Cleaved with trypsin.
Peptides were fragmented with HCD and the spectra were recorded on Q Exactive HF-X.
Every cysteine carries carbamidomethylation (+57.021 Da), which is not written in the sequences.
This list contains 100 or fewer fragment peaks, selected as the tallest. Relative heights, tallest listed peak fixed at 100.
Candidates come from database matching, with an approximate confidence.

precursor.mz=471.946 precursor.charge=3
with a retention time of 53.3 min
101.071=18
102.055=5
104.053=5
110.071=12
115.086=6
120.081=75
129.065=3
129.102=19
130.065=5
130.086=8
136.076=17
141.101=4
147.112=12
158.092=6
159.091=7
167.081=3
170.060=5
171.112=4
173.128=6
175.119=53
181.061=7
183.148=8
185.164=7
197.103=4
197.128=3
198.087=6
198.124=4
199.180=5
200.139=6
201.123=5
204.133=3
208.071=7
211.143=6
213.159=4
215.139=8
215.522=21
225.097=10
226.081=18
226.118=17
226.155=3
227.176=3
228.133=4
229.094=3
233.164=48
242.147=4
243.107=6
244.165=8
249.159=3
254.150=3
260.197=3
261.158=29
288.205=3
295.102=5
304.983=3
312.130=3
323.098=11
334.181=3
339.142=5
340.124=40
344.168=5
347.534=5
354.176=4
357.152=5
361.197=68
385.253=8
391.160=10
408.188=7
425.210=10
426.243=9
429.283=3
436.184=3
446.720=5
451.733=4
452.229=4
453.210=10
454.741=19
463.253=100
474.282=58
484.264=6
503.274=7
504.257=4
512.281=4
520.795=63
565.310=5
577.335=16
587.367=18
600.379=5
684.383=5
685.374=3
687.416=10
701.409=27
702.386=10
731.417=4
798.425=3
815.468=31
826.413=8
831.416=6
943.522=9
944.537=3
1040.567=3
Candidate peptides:
#1 FLLPQQSSKPIR (confidence 99%)
Modified residues: none | Chemical formula: C65H108N18O17 | Matched intensity: 41% | Backbone bonds with an ion: 9 of 11 | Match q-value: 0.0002 | Neutral mass: 1412.816 Da
Fragment ions: 175.119 (y1); 288.205 (y2); 385.253 (y3); 600.379 (y5); 687.416 (y6); 815.468 (y7); 943.522 (y8); 1040.567 (y9); 520.795 (y9^2); 347.534 (y9^3); 577.335 (y10^2); 261.158 (b2); 158.092 (y1-NH3); 463.253 (y8-H2O^2); 512.281 (y9-NH3^2); 233.164 (a2); 354.176 (int. PQQ); 101.071 (imm Q); 120.081 (imm F)